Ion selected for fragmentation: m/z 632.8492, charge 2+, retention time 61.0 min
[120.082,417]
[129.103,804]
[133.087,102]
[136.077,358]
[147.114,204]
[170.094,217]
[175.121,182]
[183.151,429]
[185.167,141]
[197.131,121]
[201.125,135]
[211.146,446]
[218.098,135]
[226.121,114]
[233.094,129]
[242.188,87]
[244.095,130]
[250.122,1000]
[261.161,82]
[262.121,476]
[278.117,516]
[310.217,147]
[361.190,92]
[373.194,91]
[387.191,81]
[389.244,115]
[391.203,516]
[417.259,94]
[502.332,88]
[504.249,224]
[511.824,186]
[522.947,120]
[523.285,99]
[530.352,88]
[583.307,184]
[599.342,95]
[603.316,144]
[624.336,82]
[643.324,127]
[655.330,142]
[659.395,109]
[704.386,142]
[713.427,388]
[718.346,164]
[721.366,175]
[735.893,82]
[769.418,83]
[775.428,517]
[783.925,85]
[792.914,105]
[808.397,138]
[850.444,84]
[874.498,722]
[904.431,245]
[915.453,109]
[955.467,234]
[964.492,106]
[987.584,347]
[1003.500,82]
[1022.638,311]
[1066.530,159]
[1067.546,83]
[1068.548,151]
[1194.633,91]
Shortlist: {"NYIVASDLLEK": "99%"}
Modified residues: none
Elemental formula: C57H93N13O19
Monoisotopic mass: 1263.6711 Da
Precursor mass error: +10.1 ppm
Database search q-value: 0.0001
Stretches of unproven order: N1-Y2, S6-D7, L9-E10
Fragment annotation: a2 = 250.122 | y1-H2O = 129.103 | y8 = 874.498 | y7 = 775.428 | b2 = 278.117 | b3 = 391.203 | Imm-Y = 136.077 | y9 = 987.584 | y1 = 147.114 | y6 = 704.386 | y3 = 389.244 | y5-H2O = 599.342 | b3-H2O = 373.194 | y4 = 502.332 | prec-NH3(2+) = 624.336 | internal-ASDL = 387.191
Another precursor seems to contribute: FNVWDVGGQDK (2+), giving b2 = 262.121 | b3 = 361.190 | y5 = 504.249 | y6 = 603.316 | y7 = 718.346 | y8 = 904.431 | y9 = 1003.500

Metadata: Protease used: trypsin. The measurements used Orbitrap Fusion as the mass spectrometer and HCD for fragmentation.